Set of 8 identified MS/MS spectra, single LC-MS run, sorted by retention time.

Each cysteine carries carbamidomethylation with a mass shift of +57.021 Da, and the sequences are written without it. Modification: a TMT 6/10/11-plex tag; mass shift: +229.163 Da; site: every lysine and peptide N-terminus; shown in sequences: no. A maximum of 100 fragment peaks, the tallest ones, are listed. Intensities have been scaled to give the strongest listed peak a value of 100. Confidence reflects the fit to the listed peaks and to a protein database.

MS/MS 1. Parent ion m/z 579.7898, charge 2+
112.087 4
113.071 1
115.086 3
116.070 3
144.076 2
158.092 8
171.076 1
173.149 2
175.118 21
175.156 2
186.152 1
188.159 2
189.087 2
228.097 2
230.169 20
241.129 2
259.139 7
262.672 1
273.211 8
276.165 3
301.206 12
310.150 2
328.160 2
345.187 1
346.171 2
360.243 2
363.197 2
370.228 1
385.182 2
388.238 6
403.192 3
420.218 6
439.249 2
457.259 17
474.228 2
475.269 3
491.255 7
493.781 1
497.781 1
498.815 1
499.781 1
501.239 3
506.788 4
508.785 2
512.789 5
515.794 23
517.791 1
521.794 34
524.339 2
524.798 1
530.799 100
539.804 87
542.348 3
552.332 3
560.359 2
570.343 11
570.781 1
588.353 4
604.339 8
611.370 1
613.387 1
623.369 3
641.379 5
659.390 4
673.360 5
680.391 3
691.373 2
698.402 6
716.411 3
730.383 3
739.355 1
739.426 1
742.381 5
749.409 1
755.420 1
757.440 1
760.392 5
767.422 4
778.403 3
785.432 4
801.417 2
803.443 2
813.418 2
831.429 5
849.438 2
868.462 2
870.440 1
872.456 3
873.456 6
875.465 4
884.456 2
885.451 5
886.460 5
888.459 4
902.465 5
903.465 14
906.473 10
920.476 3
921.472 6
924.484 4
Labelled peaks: 112.09 is imm(R-NH3), 158.09 is y1-NH3, 171.08 is internal ST-H2O, 175.12 is y1, 189.09 is internal ST, 230.17 is intact tag, 259.14 is y2-NH3, 273.21 is a1, 276.17 is y2, 301.21 is b1, 345.19 is y3-H2O, 346.17 is y3-NH3, 360.24 is a2, 363.20 is y3, 370.23 is b2-H2O, 388.24 is b2, 403.19 is y4-NH3, 420.22 is y4, 457.26 is b3-H3PO4, 474.23 is y5-NH3, 491.26 is y5, 530.80 is parent-H3PO4++, 570.34 is b4-H3PO4, 570.78 is parent-H2O++, 604.34 is y6, 641.38 is b5-H3PO4, 673.36 is y7-H3PO4, 698.40 is b6-H3PO4, 739.36 is b5, 760.39 is y8-H3PO4, 785.43 is b7-H3PO4
Best hit: ASS[Phospho]IAGSTR
Reliability: 95%
Modifications: phosphorylation on S3; Monoisotopic mass: 1157.5645 Da; Bond coverage: 8 of 8; Protein: EF-hand domain-containing protein (CHLRE_16g652400v5, A0A2K3CSY2); Position in protein: 384-392; Order not shown by the fragments: none

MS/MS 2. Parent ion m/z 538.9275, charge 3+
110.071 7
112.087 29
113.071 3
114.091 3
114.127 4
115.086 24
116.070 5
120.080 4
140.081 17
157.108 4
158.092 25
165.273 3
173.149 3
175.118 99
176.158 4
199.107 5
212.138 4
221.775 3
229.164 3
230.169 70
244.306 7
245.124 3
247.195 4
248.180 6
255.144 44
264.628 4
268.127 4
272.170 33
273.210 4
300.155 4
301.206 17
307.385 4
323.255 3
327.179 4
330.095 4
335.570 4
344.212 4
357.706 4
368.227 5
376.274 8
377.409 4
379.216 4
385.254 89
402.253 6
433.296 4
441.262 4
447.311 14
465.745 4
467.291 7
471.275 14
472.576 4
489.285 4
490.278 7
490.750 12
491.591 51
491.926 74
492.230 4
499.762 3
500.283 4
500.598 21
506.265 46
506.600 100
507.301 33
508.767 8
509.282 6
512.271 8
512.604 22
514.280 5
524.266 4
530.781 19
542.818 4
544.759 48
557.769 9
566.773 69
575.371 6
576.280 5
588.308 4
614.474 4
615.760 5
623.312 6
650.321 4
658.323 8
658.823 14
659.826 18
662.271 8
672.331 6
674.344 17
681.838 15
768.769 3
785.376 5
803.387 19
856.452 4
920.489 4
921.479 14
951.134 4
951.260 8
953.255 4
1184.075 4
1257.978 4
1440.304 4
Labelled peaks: 112.09 is imm(R-NH3), 157.11 is y1-H2O, 158.09 is y1-NH3, 175.12 is y1, 230.17 is intact tag, 255.14 is y2-NH3, 272.17 is y2, 273.21 is a1, 301.21 is b1, 357.71 is b5-H3PO4++, 368.23 is y3-NH3, 385.25 is y3, 402.25 is b2, 465.75 is b7-H3PO4++, 471.28 is b3-H2O, 489.29 is b3, 500.28 is y4, 506.27 is parent-H3PO4+++, 566.77 is b9-H3PO4++, 615.76 is b9++, 623.31 is b10-H3PO4++, 674.34 is y6, 785.38 is y7-H2O, 803.39 is y7
Best hit: ATSS[Phospho]RESSDLPR
Reliability: 90%
Other candidates: ATS[Phospho]SRESSDLPR (10%)
Modifications: phosphorylation on S4; Monoisotopic mass: 1613.7613 Da; Bond coverage: 9 of 11; Protein: Uncharacterized protein (CHLRE_16g674600v5, A0A2K3CVH4); Position in protein: 36-47; Order not shown by the fragments: S4-R5

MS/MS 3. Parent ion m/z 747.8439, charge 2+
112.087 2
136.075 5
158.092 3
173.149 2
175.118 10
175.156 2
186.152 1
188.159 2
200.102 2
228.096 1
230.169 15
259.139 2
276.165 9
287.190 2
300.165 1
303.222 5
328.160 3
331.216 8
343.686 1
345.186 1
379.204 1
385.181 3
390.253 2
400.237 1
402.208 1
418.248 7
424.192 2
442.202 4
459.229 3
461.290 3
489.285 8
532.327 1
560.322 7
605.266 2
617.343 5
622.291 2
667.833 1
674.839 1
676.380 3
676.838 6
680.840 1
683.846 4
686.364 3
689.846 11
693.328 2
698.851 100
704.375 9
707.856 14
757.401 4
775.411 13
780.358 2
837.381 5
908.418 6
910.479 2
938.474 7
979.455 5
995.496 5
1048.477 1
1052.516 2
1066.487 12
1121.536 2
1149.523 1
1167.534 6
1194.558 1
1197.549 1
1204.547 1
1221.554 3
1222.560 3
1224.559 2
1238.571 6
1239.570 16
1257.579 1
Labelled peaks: 112.09 is imm(R-NH3), 136.08 is imm(Y), 158.09 is y1-NH3, 175.12 is y1, 200.10 is internal AAG, 230.17 is intact tag, 259.14 is y2-NH3, 276.17 is y2, 303.22 is a1, 331.22 is b1, 345.19 is y3-H3PO4, 390.25 is a2, 400.24 is b2-H2O, 402.21 is y4-H3PO4, 418.25 is b2, 459.23 is y5-H3PO4, 461.29 is a3, 489.29 is b3, 532.33 is a4, 560.32 is b4, 617.34 is b5, 622.29 is y6-H3PO4, 676.38 is a6, 686.36 is b6-H2O, 693.33 is y7-H3PO4, 698.85 is parent-H3PO4++, 704.38 is b6, 757.40 is b7-H2O, 775.41 is b7, 780.36 is y8-H3PO4, 837.38 is y9-H3PO4, 908.42 is y10-H3PO4, 910.48 is a8, 938.47 is b8, 979.46 is y11-H3PO4, 995.50 is b9, 1052.52 is b10, 1066.49 is y12-H3PO4, 1121.54 is b11-H3PO4
Best hit: TSAAGSAYGGS[Phospho]TR
Reliability: 99%
Modifications: phosphorylation on S11; Monoisotopic mass: 1493.6714 Da; Bond coverage: 12 of 12; Protein: Uncharacterized protein (CHLRE_09g389150v5, A0A2K3DDM6); Position in protein: 685-697; Order not shown by the fragments: none

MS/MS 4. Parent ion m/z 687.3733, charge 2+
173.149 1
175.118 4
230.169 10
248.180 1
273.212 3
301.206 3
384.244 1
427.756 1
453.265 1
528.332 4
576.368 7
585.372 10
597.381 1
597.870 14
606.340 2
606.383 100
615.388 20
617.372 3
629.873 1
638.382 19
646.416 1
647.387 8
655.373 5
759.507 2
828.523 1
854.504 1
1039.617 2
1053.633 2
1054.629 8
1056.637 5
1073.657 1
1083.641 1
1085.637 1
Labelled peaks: 175.12 is y1, 230.17 is intact tag, 273.21 is a1, 301.21 is b1, 384.24 is b2-CH4SO, 638.38 is parent-H3PO4++, 646.42 is y4, 655.37 is parent-CH4SO++, 759.51 is y5, 828.52 is y6-H3PO4
Best hit: AM[Oxidation]S[Phospho]IKGGR
Reliability: 90%
Modifications: oxidation on M2 and phosphorylation on S3; Monoisotopic mass: 1372.7304 Da; Bond coverage: 4 of 7; Protein: Dynein axonemal intermediate chain 4 (BOP5, Q5XPS1); Position in protein: 539-546; Order not shown by the fragments: M2-S3, K5-G7

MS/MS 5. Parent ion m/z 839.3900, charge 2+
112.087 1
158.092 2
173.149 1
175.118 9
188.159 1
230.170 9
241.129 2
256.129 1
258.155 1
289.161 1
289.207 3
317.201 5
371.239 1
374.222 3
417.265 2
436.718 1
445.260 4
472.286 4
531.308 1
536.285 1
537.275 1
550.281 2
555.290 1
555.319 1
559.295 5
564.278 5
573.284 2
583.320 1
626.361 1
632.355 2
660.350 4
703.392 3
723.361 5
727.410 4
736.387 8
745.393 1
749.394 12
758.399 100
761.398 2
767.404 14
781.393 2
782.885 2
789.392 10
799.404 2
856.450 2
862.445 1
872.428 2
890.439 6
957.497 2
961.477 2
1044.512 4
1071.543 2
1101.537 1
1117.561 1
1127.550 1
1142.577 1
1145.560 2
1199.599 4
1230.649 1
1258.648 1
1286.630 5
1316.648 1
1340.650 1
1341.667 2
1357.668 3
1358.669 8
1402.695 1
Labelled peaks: 112.09 is imm(R-NH3), 158.09 is y1-NH3, 175.12 is y1, 230.17 is intact tag, 258.16 is y2-CH4SO, 289.21 is a1, 317.20 is b1, 371.24 is y3-CH4SO, 374.22 is b2, 417.27 is a3, 445.26 is b3, 472.29 is y4-CH4SO, 536.29 is y4, 632.36 is a5, 660.35 is b5, 761.40 is a6, 789.39 is b6, 862.45 is a7, 872.43 is b7-H2O, 890.44 is b7, 961.48 is b8, 1044.51 is b9-H3PO4, 1145.56 is b10-H3PO4, 1258.65 is b11-H3PO4
Best hit: SGANTETAT[Phospho]TLM[Oxidation]R
Reliability: 95%
Modifications: phosphorylation on T9 and oxidation on M12; Monoisotopic mass: 1676.7644 Da; Bond coverage: 9 of 12; Protein: Uncharacterized protein (CHLRE_11g468850v5, A0A2K3D882); Position in protein: 102-114; Order not shown by the fragments: N4-T5, T10-M12

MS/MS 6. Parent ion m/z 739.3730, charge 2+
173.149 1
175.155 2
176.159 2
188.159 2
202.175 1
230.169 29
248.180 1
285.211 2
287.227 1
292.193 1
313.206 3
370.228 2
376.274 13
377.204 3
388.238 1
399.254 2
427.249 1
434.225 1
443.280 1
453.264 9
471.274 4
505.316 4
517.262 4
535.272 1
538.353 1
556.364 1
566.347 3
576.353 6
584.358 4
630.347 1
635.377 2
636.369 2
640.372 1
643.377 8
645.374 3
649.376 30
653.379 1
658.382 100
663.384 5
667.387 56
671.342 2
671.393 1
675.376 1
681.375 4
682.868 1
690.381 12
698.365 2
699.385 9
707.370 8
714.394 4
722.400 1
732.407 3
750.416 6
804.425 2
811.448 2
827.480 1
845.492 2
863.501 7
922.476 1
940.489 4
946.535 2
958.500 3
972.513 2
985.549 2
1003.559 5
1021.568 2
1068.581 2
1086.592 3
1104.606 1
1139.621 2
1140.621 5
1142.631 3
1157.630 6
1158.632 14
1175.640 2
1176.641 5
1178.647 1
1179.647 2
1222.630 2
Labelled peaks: 230.17 is intact tag, 370.23 is b2-CH4SO, 376.27 is y1, 377.20 is b1, 434.23 is b2, 505.32 is y2, 517.26 is b3-H3PO4, 576.35 is y3, 630.35 is b4-H3PO4, 645.37 is y4-H2O, 663.38 is y4, 690.38 is parent-H3PO4++, 707.37 is parent-CH4SO++, 732.41 is y5-H2O, 750.42 is y5, 845.49 is y6-H2O, 863.50 is y6, 946.54 is y7-H3PO4, 1003.56 is y8-H3PO4
Best hit: M[Oxidation]GT[Phospho]LSSAEK
Reliability: 95%
Modifications: oxidation on M1 and phosphorylation on T3; Monoisotopic mass: 1476.7301 Da; Bond coverage: 8 of 8; Protein: Outer dynein arm protein 1 (ODA1, A8JF70); Position in protein: 262-270; Order not shown by the fragments: none

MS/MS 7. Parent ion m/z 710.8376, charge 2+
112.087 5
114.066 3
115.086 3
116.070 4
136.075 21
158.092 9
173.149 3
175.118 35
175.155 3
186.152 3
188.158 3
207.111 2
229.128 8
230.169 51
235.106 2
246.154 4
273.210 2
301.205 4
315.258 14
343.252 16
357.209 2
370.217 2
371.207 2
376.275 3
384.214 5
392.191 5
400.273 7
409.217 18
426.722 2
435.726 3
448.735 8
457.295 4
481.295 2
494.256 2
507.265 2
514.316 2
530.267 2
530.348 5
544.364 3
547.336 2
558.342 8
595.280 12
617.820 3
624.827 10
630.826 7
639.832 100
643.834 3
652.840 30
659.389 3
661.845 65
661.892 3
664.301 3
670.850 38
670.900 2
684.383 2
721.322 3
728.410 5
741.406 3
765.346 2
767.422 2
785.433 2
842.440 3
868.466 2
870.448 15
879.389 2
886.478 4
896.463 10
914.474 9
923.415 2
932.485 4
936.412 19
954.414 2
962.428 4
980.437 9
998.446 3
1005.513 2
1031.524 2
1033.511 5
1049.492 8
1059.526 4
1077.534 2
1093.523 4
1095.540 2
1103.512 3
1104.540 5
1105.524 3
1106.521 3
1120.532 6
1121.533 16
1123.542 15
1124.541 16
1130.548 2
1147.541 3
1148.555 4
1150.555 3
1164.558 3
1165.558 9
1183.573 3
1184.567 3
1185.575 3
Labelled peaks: 112.09 is imm(R-NH3), 136.08 is imm(Y), 158.09 is y1-NH3, 175.12 is y1, 229.13 is y2-NH3, 230.17 is intact tag, 246.15 is y2, 315.26 is a1, 343.25 is b1, 392.19 is y3-NH3, 400.27 is b2, 409.22 is y3, 457.30 is b3, 530.35 is a4, 558.34 is b4, 595.28 is y5, 659.39 is b5, 661.85 is parent-H3PO4++, 664.30 is y6-H3PO4, 728.41 is b6-H3PO4, 765.35 is y7-H3PO4, 785.43 is b7-H3PO4, 914.47 is b8-H3PO4, 923.42 is y9-H3PO4, 980.44 is y10-H3PO4, 1077.53 is b9-H3PO4
Best hit: LGGTTS[Phospho]GEYAR
Reliability: 98%
Modifications: phosphorylation on S6; Monoisotopic mass: 1419.6598 Da; Bond coverage: 9 of 10; Protein: Uncharacterized protein (CHLRE_12g486650v5, A0A2K3D2F4); Position in protein: 719-729; Order not shown by the fragments: G7-E8

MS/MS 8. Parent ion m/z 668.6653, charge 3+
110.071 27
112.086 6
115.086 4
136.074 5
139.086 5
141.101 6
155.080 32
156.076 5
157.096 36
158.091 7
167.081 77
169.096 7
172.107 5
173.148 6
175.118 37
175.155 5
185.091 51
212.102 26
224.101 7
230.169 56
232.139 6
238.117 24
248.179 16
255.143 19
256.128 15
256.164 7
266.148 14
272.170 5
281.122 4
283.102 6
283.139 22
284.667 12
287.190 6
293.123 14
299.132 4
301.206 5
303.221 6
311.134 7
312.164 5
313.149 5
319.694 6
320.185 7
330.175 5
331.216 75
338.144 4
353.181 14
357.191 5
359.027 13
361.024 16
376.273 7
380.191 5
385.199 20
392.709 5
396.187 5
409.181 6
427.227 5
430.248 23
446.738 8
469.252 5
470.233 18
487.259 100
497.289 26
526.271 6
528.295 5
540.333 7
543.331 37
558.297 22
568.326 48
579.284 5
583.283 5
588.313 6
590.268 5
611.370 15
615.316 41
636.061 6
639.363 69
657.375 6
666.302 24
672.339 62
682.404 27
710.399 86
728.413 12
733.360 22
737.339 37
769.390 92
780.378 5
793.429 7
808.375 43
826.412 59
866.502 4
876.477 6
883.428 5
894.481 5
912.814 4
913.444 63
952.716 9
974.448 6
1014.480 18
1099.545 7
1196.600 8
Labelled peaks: 112.09 is imm(R-NH3), 141.10 is internal AP-CO, 155.08 is internal GP, 157.10 is internal PS-CO, 158.09 is y1-NH3, 167.08 is internal PS-H2O, 169.10 is internal AP, 175.12 is y1, 185.09 is internal PS, 212.10 is internal GPG, 230.17 is intact tag, 232.14 is y2, 238.12 is internal APS-H2O, 256.13 is internal APS, 283.14 is internal PGGA, 299.13 is internal SGPG, 303.22 is a1, 313.15 is internal GAPS, 331.22 is b1, 380.19 is internal PGGAP, 385.20 is y9++, 469.25 is y5-H2O, 470.23 is y5-NH3, 487.26 is y5, 497.29 is b3-H3PO4, 558.30 is y6, 568.33 is b4-H3PO4, 615.32 is y7, 639.36 is b5-H3PO4, 666.30 is b4, 672.34 is y8, 710.40 is b6-H3PO4, 737.34 is b5, 769.39 is y9, 780.38 is a6, 808.38 is b6, 826.41 is y10, 894.48 is b8-H3PO4, 913.44 is y11, 974.45 is b8-H2O, 1099.55 is y13, 1196.60 is y14
Best hit: TPS[Phospho]AAAPSVSGPGGAPSAGR
Reliability: 98%
Modifications: phosphorylation on S3; Monoisotopic mass: 2002.9676 Da; Bond coverage: 14 of 19; Protein: Uncharacterized protein (CHLRE_11g467950v5, A0A2K3D829); Position in protein: 162-181; Order not shown by the fragments: P2-A4, S8-V9, P16-A18

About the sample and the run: The sample was sourced from Chlamydomonas reinhardtii. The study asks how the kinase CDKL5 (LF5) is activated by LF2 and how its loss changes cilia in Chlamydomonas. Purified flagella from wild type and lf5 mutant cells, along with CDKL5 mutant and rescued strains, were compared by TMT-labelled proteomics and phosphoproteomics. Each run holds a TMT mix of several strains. The sample: method: TMT 6-plex, Q Exactive Plus. The protein sample was treated with trypsin for digestion. MS/MS fragmentation: HCD.